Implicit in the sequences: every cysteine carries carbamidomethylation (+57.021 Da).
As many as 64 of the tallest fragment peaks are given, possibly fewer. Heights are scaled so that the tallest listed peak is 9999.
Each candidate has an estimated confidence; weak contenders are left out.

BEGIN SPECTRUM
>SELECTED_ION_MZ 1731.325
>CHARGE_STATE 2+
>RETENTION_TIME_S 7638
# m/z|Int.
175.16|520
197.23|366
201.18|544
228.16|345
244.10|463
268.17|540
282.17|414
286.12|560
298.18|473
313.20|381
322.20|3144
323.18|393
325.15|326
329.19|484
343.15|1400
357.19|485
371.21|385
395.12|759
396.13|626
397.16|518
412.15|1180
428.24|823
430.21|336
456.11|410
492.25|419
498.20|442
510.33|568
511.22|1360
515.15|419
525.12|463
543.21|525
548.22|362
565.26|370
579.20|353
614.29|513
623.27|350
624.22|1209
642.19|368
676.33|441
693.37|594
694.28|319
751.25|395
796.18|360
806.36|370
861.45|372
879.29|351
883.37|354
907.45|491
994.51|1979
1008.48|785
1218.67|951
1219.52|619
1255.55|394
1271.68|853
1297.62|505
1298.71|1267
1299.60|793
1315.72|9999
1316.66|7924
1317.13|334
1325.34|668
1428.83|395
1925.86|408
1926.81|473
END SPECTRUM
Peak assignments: y1+ (175.16) | y2+ (322.20) | y4+ (565.26) | y5+ (693.37) | y6+ (806.36) | y7+ (907.45) | y8+ (1008.48) | y10+ (1218.67) | y11+ (1315.72) | y12+ (1428.83) | y16+ (1925.86) | b3+ (228.16) | b4+ (343.15) | b5+ (456.11) | b6+ (543.21) | b7+ (642.19) | y4-NH3+ (548.22) | y5-NH3+ (676.33) | y11-H2O+ (1297.62) | y11-NH3+ (1298.71) | b4-H2O+ (325.15) | b6-H2O+ (525.12) | b7-H2O+ (624.22) | a5+ (428.24) | a7+ (614.29) | y5+ M+1 (694.28) | y10+ M+1 (1219.52) | y11-NH3+ M+1 (1299.60) | y11+ M+1 (1316.66) | y16+ M+1 (1926.81)
Match: VGADISVVGYDDTEDSSCYIPPLTTIKQDFR - 99%
Elemental formula: C151H233N37O54S
Calculated monoisotopic mass: 3460.6344 Da
Matched intensity: 66%
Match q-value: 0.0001
Source protein: Lactose operon repressor (lacI, P03023)

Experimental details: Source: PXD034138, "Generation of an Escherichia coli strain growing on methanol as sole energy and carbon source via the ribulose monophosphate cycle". Sample source (organism): Escherichia coli. The sample: material: cells. enzyme=trypsin. The instrument was Orbitrap Fusion Lumos. Fragment m/z values are accurate only to about 0.5.